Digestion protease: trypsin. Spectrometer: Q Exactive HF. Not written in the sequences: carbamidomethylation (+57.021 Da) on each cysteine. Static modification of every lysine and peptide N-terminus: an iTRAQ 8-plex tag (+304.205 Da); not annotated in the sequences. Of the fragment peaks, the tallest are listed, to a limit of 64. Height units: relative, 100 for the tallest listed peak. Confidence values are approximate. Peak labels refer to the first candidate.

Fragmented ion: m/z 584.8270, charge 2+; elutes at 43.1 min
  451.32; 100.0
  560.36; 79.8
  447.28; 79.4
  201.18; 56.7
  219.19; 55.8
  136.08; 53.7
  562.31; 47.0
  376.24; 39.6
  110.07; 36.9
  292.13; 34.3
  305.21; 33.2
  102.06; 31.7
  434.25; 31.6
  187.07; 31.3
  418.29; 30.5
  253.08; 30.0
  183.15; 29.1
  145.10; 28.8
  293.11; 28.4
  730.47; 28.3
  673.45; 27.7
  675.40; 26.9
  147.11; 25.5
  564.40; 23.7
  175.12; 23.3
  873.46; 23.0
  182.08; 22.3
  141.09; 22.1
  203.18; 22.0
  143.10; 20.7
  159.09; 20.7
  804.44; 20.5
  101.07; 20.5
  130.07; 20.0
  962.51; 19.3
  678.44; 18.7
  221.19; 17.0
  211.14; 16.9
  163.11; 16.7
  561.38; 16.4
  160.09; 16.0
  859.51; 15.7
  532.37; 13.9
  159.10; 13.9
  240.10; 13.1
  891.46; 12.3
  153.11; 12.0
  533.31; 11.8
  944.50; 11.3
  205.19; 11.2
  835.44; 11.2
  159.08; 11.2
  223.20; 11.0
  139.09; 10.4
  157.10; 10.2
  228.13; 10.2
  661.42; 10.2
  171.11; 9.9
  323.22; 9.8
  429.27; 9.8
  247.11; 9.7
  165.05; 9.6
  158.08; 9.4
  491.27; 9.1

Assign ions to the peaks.
182.08 y(1)
376.24 b(1)
447.28 b(2)
560.36 b(3)
673.45 b(4)
730.47 b(5)
859.51 b(6)
292.13 y(2)-H2O
293.11 y(2)-NH3
429.27 b(2)-H2O
532.37 a(3)
101.07 imm(Q)
102.06 imm(E)
136.08 imm(Y)
305.21 tag ion

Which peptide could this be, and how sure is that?
AAILGEQY (firm, 99%)

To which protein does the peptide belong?
Metalloendopeptidase (C7M84_020533, A0A3R7P5D9), residues 56 to 63 (other genes whose proteins hold it: 1).

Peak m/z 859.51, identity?
At m/z 859.51 the ion is b(6), which denotes the first 6 residues (AAILGE), charge 1+.

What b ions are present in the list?
b1, b2, b3, b4, b5 and b6.